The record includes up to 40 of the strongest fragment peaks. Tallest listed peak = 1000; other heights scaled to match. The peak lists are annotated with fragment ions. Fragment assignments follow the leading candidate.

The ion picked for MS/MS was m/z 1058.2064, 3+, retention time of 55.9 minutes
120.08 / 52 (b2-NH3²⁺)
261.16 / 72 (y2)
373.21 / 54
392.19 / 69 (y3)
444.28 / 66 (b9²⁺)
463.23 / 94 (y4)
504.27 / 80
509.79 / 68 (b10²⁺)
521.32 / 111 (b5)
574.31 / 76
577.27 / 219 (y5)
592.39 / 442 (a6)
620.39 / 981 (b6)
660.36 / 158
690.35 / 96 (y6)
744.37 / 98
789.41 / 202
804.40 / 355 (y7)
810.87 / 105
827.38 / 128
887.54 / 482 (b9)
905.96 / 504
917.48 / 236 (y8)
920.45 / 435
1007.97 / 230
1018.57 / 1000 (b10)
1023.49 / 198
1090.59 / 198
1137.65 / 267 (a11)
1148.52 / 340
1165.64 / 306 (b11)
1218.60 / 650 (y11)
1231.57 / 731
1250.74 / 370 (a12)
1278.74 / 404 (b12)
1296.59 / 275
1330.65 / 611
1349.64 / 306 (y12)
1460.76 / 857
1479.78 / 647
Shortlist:
  RVPPAVPGIMFLSGGQSEMEATLNLNAMNK (confident)
Modifications: none | Molecular formula: C137H226N38O42S3 | Monoisotopic mass: 3171.5879 Da | Error: +3.0 ppm | Matched intensity: 53% | Source protein: Fructose-bisphosphate aldolase (A6XGS0) | Protein positions: 85-114 | Neutral mass: 3171.597 Da

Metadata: The sample is from Polytomella sp. SAG 198.80. The sample: strain: SAG 198.80; material: cells; medium: HBP medium with butyrate (1 gC/L); time: exponential growth phase. Proteolysis: trypsin. Acquisition instrument: Q Exactive HF.